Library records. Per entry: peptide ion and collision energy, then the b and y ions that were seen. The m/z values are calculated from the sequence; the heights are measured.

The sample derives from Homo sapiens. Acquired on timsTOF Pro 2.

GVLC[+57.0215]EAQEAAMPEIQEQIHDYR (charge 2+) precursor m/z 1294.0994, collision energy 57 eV
453.209 1.000 (y3)
559.254 0.560 (b5)
831.411 0.990 (y6)
1088.512 0.480 (y8)
1201.596 0.410 (y9)
1558.732 0.530 (y12)

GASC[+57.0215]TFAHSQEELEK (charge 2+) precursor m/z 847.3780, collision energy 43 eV
276.155 0.433 (y2)
389.239 0.507 (y3)
477.176 0.443 (b5)
518.282 0.383 (y4)
624.245 0.721 (b6)
647.325 0.617 (y5)
695.282 0.597 (b7)
775.383 0.259 (y6)
832.341 0.269 (b8)
862.415 1.000 (y7)
919.373 0.383 (b9)
999.474 0.995 (y8)
1047.431 0.323 (b10)
1070.511 0.816 (y9)
1176.474 0.433 (b11)
1217.580 0.279 (y10)
1305.516 0.169 (b12)
1547.643 0.463 (b14)

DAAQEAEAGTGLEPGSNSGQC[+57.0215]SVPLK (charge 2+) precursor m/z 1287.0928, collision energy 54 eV
357.250 1.000 (y3)
456.318 0.531 (y4)
515.210 0.494 (b5)
543.350 0.568 (y5)
586.247 0.691 (b6)
703.381 0.407 (y6)
715.289 0.809 (b7)
786.326 0.438 (b8)
843.348 0.556 (b9)
888.461 0.704 (y8)
944.396 0.309 (b10)
975.493 0.556 (y9)
1001.417 0.469 (b11)
1114.501 0.629 (b12)
1176.568 0.537 (y11)
1243.544 0.710 (b13)
1330.642 0.488 (y13)
1340.596 0.123 (b14)

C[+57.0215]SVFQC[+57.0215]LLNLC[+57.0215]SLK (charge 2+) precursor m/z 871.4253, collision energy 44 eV
347.138 0.431 (b3)
494.207 0.390 (b4)
507.260 0.297 (y4)
622.265 0.677 (b5)
734.387 1.000 (y6)
847.471 0.323 (y7)
895.380 0.267 (b7)
960.555 0.461 (y8)
1120.585 0.595 (y9)
1122.507 0.277 (b9)
1248.644 0.405 (y10)
1395.712 0.287 (y11)

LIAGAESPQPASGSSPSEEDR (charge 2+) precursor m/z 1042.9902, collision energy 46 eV
355.234 1.000 (b4)
635.263 0.586 (y5)
732.316 0.451 (y6)
739.398 0.654 (b8)
867.457 0.165 (b9)
1218.523 0.602 (y12)
1443.635 0.278 (y14)

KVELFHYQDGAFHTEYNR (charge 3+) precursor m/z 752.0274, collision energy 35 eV
410.191 1.000 (y6 2+)
470.297 0.480 (b4)
519.244 0.805 (y8 2+)
523.277 0.455 (b8 2+)
547.754 0.550 (y9 2+)
581.268 0.455 (y4)
644.820 0.640 (b11 2+)
669.297 0.590 (y11 2+)
682.315 0.375 (y5)
750.829 0.515 (y12 2+)
754.425 0.395 (b6)
819.358 0.505 (y13 2+)
819.374 0.445 (y6)
892.892 0.585 (y14 2+)
949.434 0.435 (y15 2+)
966.443 0.425 (y7)
1013.956 0.660 (y16 2+)
1040.482 0.520 (b17 2+)
1160.573 0.450 (b9)
1209.528 0.320 (y10)
1288.632 0.490 (b11)
1435.700 0.240 (b12)

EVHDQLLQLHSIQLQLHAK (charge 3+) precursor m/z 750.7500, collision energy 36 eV
355.221 0.380 (y6 2+)
366.177 1.000 (b3)
468.293 0.528 (y4)
481.204 0.422 (b4)
538.790 0.492 (b9 2+)
587.838 0.426 (y10 2+)
596.352 0.333 (y5)
607.320 0.422 (b10 2+)
609.263 0.162 (b5)
650.836 0.498 (b11 2+)
707.378 0.370 (b12 2+)
708.410 0.446 (y12 2+)
709.436 0.409 (y6)
722.347 0.409 (b6)
764.952 0.271 (y13 2+)
771.407 0.376 (b13 2+)
821.494 0.366 (y14 2+)
835.431 0.208 (b7)
837.494 0.640 (y7)
943.036 0.310 (y16 2+)
950.578 0.323 (y8)
963.489 0.228 (b8)
1011.566 0.419 (y17 2+)
1037.610 0.267 (y9)
1174.669 0.089 (y10)

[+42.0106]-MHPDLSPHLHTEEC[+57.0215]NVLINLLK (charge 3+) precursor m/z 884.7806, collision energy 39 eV
311.117 0.878 (b2)
373.281 0.992 (y3)
487.324 1.000 (y4)
535.758 0.550 (b9 2+)
600.408 0.580 (y5)
604.287 0.748 (b10 2+)
636.281 0.588 (b5)
719.333 0.718 (b12 2+)
791.917 0.504 (y13 2+)
920.891 0.740 (b15 2+)
957.425 0.496 (b8)
965.514 0.763 (y16 2+)
970.425 0.802 (b16 2+)
1026.967 0.802 (b17 2+)
1123.086 0.489 (y19 2+)
1140.530 0.069 (b19 2+)
1171.612 0.756 (y20 2+)
1215.677 0.359 (y10)
1344.719 0.565 (y11)
1445.767 0.565 (y12)

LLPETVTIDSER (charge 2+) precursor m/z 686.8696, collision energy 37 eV
324.228 0.695 (b3)
506.221 0.656 (y4)
619.305 1.000 (y5)
720.352 0.714 (y6)
819.421 0.760 (y7)
920.468 0.857 (y8)
1049.511 0.390 (y9)
1146.564 0.545 (y10)

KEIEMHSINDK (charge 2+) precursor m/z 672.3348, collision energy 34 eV
576.299 0.576 (y5)
713.358 1.000 (y6)
768.371 0.729 (b6)
844.398 0.887 (y7)
1082.530 0.483 (b9)
1197.557 0.537 (b10)
1215.567 0.556 (y10)

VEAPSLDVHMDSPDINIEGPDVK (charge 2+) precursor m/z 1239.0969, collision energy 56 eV
458.261 0.446 (y4)
484.240 0.896 (b5)
515.282 1.000 (y5)
597.324 0.416 (b6)
644.325 0.396 (y6)
712.351 0.495 (b7)
757.409 0.446 (y7)
811.420 0.431 (b8)
871.452 0.653 (y8)
948.479 0.441 (b9)
984.536 0.703 (y9)
1079.519 0.342 (b10)
1194.546 0.262 (b11)
1196.616 0.104 (y11)
1281.578 0.064 (b12)
1283.648 0.248 (y12)
1398.675 0.168 (y13)
1529.715 0.109 (y14)
1606.742 0.282 (b15)
1666.774 0.540 (y15)

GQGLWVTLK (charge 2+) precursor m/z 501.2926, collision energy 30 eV
260.197 0.933 (y2)
356.193 0.792 (b4)
460.313 1.000 (y4)
641.341 0.620 (b6)
646.392 0.466 (y5)
816.498 0.767 (y7)

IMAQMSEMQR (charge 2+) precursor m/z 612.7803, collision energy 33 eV
245.132 0.847 (b2)
434.218 0.403 (y3)
444.228 0.311 (b4)
563.261 0.102 (y4)
650.293 0.735 (y5)
781.333 1.000 (y6)
909.392 0.469 (y7)
980.429 0.679 (y8)
1111.469 0.316 (y9)

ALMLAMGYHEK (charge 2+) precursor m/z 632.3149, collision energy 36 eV
316.169 0.198 (b3)
413.214 0.362 (y3)
576.278 0.470 (y4)
633.299 0.431 (y5)
764.340 0.578 (y6)
835.377 1.000 (y7)
948.461 0.358 (y8)
1079.501 0.181 (y9)